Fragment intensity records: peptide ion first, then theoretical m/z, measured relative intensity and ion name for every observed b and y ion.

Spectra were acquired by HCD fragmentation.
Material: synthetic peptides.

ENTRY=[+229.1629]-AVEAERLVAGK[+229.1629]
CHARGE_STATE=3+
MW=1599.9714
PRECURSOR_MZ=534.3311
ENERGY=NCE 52
m/z          Int. %       label
======================================
301.2073     98           b1
302.2050     11           y4^2
376.2757     26           y1
400.2757     67           b2
433.2972     51           y2
436.7976     5            y6^2
443.2532     14           b6^2
499.7953     1            b7^2
501.3189     20           y7^2
504.3343     61           y3
529.3184     100          b3
536.8375     3            y8^2
549.3295     2            b8^2
600.3555     50           b4
601.3588     12           y9^2
603.4027     24           y4
716.4868     7            y5
729.3980     25           b5

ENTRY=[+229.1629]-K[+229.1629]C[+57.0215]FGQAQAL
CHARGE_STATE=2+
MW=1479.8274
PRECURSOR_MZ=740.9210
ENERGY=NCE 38
m/z          Int. %       label
======================================
132.1019     8            y1
203.1390     5            y2
331.1976     1            y3
476.2780     17           b4^2
540.3073     88           b5^2
575.8258     65           b6^2
587.4281     10           b1
639.8551     100          b7^2
675.3737     20           b8^2
747.4587     3            b2
894.5272     4            b3
951.5486     7            b4
1079.6072    14           b5
1150.6443    8            b6
1278.7029    1            b7

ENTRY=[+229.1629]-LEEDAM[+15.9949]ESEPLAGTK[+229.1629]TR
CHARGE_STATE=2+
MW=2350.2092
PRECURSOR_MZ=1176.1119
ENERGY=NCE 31
m/z          Int. %       label
======================================
175.1190     15           y1
276.1666     5            y2
343.2543     20           b1
472.2969     24           b2
601.3395     22           b3
633.4245     6            y3
716.3664     100          b4
734.4722     4            y4
787.4035     16           b5
791.4937     25           y5
818.4323     30           y13^2
862.5308     20           y6
875.9458     6            y14^2
934.4389     8            b6
940.4671     13           y15^2
1004.9883    5            y16^2
1063.4816    17           b7
1072.6676    99           y8
1089.0560    9            b16^2
1150.5135    6            b8
1201.7102    12           y9
1279.5562    39           b9
1288.7422    34           y10
1417.7848    16           y11
1489.6930    5            b11
1635.8573    19           y13

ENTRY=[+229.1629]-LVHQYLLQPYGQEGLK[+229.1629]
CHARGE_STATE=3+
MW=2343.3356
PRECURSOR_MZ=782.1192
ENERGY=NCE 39
m/z          Int. %       label
======================================
290.1944     6            b3^2
343.2543     7            b1
354.2237     100          b4^2
376.2757     21           y1
435.7554     67           b5^2
442.3227     14           b2
489.3598     4            y2
492.2974     24           b6^2
546.3813     19           y3
548.8395     4            b7^2
560.8137     2            y8^2
579.3816     21           b3
612.8687     2            b8^2
675.4238     8            y4
707.4402     9            b4
803.4824     2            y5
860.5039     9            y6
870.5035     6            b5
983.5876     5            b6
1023.5672    3            y7
1096.6716    2            b7
1120.6200    11           y8
1224.7302    1            b8

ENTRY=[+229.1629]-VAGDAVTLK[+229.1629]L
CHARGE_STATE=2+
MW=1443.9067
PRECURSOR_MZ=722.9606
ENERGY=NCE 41
m/z          Int. %       label
======================================
329.2386     53           b1
400.2757     24           b2
457.2972     9            b3
489.3598     2            y2
572.3242     100          b4
602.4438     1            y3
643.3613     58           b5
657.4133     2            b9^2
703.4915     19           y4
742.4297     50           b6
802.5599     5            y5
873.5970     14           y6
988.6240     2            y7
1045.6455    5            y8
1116.6826    9            y9

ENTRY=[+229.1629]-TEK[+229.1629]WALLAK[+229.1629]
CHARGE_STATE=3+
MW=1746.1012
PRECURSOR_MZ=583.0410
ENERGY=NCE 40
m/z          Int. %       label
======================================
331.2179     17           b1
376.2757     67           y1
409.2628     31           b3^2
447.3128     70           y2
460.2605     26           b2
502.3025     44           b4^2
537.8210     100          b5^2
560.3969     61           y3
594.3631     63           b6^2
644.4313     13           y7^2
650.9051     33           b7^2
673.4810     37           y4
686.4236     11           b8^2
708.9526     7            y8^2
744.5181     37           y5
930.5974     19           y6
1003.5977    13           b4
1074.6348    11           b5
1187.7189    17           b6
1371.8401    4            b8

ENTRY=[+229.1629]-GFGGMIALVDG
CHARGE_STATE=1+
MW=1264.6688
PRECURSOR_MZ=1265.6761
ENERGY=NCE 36
m/z          Int. %       label
======================================
287.1917     15           b1
434.2601     16           b2
491.2816     14           b3
548.3030     55           b4
679.3435     100          b5
792.4276     64           b6
863.4647     76           b7
976.5488     26           b8
1190.6440    7            b10